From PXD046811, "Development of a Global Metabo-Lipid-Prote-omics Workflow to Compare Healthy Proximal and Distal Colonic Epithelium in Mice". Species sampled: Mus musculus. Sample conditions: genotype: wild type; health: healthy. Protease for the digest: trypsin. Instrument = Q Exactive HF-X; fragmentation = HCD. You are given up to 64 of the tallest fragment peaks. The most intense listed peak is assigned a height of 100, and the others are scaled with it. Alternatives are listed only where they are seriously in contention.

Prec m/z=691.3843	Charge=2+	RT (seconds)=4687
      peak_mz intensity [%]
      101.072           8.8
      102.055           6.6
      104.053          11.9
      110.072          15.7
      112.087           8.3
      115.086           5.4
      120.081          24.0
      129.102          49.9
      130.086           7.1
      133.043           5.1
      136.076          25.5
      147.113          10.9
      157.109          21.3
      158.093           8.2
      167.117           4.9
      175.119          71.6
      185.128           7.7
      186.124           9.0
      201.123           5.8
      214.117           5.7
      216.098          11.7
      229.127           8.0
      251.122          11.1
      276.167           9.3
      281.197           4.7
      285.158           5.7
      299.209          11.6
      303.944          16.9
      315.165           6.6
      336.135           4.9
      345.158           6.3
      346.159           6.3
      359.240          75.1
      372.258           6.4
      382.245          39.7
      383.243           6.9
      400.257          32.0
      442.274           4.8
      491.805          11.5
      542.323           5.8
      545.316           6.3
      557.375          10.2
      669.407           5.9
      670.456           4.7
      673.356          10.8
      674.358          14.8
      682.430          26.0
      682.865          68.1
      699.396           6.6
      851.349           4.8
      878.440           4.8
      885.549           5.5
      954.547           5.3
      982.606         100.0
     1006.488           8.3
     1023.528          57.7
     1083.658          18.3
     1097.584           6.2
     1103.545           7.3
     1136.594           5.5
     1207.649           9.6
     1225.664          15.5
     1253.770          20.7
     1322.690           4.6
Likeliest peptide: RQFIYSLDLAR
Conf.: 99%
Close rivals: nothing close
Theoretical neutral mass: 1380.7514 Da
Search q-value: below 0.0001
Protein: GDP-L-fucose synthase (Gfus, P23591)
Position in protein: 215-225
Species: Mus musculus
Observed mass: 1380.754 Da
Marked peaks:
175.119  y1
359.240  y3
1097.584  y9
1225.664  y10
545.316  b4
1023.528  b8
1136.594  b9
1207.649  b10
157.109  y1-H2O
158.093  y1-NH3
229.127  y2-NH3
1006.488  b8-NH3
682.865  precursor-NH3²⁺
101.072  immonium Q
112.087  immonium R-NH3
120.081  immonium F
136.076  immonium Y